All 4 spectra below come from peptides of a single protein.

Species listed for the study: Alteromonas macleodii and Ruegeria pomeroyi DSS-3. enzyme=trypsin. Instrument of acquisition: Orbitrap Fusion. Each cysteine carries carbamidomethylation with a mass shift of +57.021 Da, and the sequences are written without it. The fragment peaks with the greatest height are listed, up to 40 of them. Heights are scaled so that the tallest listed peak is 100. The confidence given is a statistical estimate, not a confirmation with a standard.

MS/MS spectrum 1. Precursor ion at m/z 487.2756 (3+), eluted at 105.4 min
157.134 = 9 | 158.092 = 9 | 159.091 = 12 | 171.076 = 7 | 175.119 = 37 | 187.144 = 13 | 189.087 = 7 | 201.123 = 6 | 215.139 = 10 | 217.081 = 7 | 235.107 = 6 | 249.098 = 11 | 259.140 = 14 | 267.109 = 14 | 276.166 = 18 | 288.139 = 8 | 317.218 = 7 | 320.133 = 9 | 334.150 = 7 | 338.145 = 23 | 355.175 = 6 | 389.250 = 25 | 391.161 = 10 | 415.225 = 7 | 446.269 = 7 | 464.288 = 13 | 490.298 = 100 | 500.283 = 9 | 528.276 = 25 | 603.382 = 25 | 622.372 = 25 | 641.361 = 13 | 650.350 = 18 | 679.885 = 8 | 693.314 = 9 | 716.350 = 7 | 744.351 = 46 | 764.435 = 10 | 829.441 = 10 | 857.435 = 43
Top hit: TDLREELITLTR - 99%
Peaks accounted for: y4 (490.30), b6 (744.35), b7 (857.44), y1 (175.12), y5 (603.38), int LREE (528.28), y10++ (622.37), y3 (389.25), y2 (276.17), y2-NH3 (259.14), int IT-CO (187.14), int IT (215.14), a7 (829.44), y1-NH3 (158.09), y11++ (679.89), b2 (217.08), a2 (189.09)

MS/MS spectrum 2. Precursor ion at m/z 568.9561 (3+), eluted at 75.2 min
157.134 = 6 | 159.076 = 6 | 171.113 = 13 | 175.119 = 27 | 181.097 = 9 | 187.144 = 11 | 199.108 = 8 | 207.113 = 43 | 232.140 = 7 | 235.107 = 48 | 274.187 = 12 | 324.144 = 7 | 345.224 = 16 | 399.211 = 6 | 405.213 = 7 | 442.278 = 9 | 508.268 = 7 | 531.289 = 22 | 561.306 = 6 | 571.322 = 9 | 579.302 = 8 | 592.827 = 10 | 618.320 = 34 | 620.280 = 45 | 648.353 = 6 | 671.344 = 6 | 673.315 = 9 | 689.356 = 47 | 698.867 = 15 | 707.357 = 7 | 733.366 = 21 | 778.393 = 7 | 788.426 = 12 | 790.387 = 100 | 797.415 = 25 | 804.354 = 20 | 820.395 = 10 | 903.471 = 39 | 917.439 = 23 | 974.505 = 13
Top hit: GTGEKEAMLVASGEIGR - 99%
Peaks accounted for: y7 (689.36), y6 (618.32), y1 (175.12), b9 (917.44), y5 (531.29), b8 (804.35), y3 (345.22), y8 (788.43), b7 (673.32), y10-NH3++ (508.27), y2 (232.14), b2 (159.08), y7-H2O (671.34)

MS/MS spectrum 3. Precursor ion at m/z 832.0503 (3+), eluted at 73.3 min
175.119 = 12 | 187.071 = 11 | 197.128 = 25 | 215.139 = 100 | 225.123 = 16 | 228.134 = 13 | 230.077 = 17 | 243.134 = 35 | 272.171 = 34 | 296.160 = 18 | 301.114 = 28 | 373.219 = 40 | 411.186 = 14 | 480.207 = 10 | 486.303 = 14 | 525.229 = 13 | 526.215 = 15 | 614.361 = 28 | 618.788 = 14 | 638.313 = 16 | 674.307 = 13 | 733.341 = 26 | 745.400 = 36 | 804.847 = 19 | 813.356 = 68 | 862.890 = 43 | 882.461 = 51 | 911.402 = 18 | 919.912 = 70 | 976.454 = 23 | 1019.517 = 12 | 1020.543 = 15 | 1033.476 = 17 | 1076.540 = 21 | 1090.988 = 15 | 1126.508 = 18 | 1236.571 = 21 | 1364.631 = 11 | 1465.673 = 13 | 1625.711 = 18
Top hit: ELADNLNVCTQCGHHMQITPR - 99%
Peaks accounted for: a2 (215.14), y15++ (919.91), y13++ (813.36), y7 (882.46), y14++ (862.89), y3 (373.22), y6 (745.40), b2 (243.13), y2 (272.17), int ADN (301.11), y5 (614.36), y12++ (733.34), y16++ (976.45), y9 (1076.54), y10 (1236.57), y13-NH3++ (804.85), y15-NH3++ (911.40), y19++ (1126.51), y13 (1625.71), b3-H2O (296.16), int DN (230.08), y17++ (1033.48), b6-H2O (638.31), b2-H2O (225.12), b5-NH3 (526.22), y18++ (1090.99), b4-H2O (411.19), y4 (486.30), y10++ (618.79), int NL (228.13), b5-H2O (525.23), y11-NH3++ (674.31), y12 (1465.67), y8 (1019.52), y1 (175.12), int AD (187.07), y11 (1364.63)

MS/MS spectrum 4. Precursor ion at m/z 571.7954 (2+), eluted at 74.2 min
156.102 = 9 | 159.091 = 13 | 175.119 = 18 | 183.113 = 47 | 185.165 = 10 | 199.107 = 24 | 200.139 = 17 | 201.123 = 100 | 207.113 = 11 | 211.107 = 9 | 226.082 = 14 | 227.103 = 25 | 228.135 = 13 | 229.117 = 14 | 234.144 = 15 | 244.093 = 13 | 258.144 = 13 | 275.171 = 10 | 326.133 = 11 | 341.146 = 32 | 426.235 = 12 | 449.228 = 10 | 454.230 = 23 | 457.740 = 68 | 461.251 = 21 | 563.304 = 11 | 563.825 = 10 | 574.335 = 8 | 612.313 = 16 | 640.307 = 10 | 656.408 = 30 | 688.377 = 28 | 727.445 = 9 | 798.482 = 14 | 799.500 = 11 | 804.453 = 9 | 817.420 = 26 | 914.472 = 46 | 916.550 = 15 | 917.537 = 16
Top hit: EVPENLWQK - 99%
Peaks accounted for: a2 (201.12), y7++ (457.74), y7 (914.47), int PEN (341.15), y5 (688.38), y6 (817.42), int PE (227.10), int PE-CO (199.11), int PENL (454.23), y3 (461.25), int NL-CO (200.14), int EN-H2O (226.08), b2 (229.12), y2-NH3 (258.14), int NL (228.14), int EN (244.09), imm(W) (159.09), int PENLW (640.31), y2 (275.17), y7-NH3++ (449.23), b2-H2O (211.11), y4 (574.34)

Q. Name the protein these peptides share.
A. Acetyl-coenzyme A carboxylase carboxyl transferase subunit beta (accD, Q5LLV4, Ruegeria pomeroyi).

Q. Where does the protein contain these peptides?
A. EVPENLWQK (20-28), ELADNLNVCTQCGHHMQITPR (40-60), GTGEKEAMLVASGEIGR (103-119), TDLREELITLTR (266-277).

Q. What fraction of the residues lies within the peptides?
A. They cover 59 of 314 residues (19%).